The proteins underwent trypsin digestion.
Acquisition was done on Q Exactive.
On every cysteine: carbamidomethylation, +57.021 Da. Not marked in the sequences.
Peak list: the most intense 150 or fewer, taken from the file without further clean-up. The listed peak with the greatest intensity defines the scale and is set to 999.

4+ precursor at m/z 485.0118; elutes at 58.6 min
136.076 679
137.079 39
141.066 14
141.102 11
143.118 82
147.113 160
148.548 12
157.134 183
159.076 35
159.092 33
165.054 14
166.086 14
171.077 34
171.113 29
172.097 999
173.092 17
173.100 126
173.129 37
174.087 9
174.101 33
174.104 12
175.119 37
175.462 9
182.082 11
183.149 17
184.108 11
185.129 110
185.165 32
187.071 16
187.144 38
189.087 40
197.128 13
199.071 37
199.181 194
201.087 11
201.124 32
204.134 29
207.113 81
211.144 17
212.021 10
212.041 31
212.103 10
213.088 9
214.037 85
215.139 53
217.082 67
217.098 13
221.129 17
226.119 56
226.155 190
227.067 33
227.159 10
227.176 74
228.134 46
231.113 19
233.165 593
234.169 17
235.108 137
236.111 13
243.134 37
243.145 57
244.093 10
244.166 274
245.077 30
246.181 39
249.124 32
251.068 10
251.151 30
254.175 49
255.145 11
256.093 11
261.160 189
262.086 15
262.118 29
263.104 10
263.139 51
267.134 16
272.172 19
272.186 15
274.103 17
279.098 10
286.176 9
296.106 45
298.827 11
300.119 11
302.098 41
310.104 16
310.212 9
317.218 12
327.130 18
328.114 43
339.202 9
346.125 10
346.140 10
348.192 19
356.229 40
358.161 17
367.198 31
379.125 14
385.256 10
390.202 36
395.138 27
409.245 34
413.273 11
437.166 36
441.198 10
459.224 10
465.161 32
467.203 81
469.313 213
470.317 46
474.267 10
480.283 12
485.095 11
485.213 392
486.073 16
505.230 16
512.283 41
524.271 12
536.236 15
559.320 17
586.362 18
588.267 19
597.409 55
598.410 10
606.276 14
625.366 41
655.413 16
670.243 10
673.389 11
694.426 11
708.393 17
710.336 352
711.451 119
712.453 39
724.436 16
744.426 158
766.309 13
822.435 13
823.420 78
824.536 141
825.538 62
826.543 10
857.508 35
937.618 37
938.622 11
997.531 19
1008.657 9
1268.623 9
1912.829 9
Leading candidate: FLEDTCYAILNKPKPK, 99%
Molecular formula: C89H141N21O25S | Monoisotopic mass: 1936.0128 Da | Precursor error: +2.7 ppm | Observed mass: 1936.018 Da
Marked peaks: 136.076 imm Y, 137.079 imm Y M+1, 147.113 y1, 226.155 y2-H2O, 227.159 y2-H2O M+1, 233.165 a2, 234.169 a2 M+1, 244.166 y2, 261.160 b2, 328.114 EDT-H2O internal, 346.125 EDT internal, 348.192 YAI internal, 356.229 y6^2+, 358.161 LED internal, 390.202 b3, 395.138 CYA internal, 469.313 y4, 470.317 y4 M+1, 505.230 b4, 586.362 y10^2+, 588.267 b5-H2O, 597.409 y5, 598.410 y5 M+1, 606.276 b5, 694.426 y6-NH3, 708.393 y12-NH3^2+, 711.451 y6, 712.453 y6 M+1, 766.309 b6, 824.536 y7, 825.538 y7 M+1, 826.543 y7 M+2, 937.618 y8, 938.622 y8 M+1, 1008.657 y9